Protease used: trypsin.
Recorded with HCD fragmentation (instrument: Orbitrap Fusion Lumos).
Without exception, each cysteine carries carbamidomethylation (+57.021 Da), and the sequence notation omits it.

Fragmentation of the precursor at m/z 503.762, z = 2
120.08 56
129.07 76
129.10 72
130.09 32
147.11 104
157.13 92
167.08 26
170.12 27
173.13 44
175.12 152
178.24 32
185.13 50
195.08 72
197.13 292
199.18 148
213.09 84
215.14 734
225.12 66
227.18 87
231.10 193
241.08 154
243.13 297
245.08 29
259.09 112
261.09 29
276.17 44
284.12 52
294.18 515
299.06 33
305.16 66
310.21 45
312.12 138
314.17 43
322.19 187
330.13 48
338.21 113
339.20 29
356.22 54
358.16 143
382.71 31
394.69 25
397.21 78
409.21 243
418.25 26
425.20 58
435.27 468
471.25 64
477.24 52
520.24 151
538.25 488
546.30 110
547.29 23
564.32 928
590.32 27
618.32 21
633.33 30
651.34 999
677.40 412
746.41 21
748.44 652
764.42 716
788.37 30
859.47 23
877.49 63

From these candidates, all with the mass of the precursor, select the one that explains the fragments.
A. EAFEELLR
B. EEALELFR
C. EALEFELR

The peptide is EEALELFR (B). Matches among the b and y ions: 2 for A, 10 for B and 4 for C.

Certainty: good, 90%
Assigned peaks: 175.12 y(1) +R; 322.19 y(2) +F; 435.27 y(3) +L; 564.32 y(4) +E; 677.40 y(5) +L; 339.20 y(5)++; 748.44 y(6) +A; 877.49 y(7) +E; 259.09 b(2) +EE; 330.13 b(3) +A; 305.16 y(2)-NH3; 418.25 y(3)-NH3; 546.30 y(4)-H2O; 859.47 y(7)-H2O; 241.08 b(2)-H2O; 312.12 b(3)-H2O; 425.20 b(4)-H2O; 231.10 a(2); 314.17 int(EAL); 120.08 imm. F
Probably co-isolated: EIILEDFK (2+), giving 147.11 y(1); 243.13 b(2); 294.18 y(2); 356.22 b(3); 409.21 y(3); 538.25 y(4); 651.34 y(5); 764.42 y(6)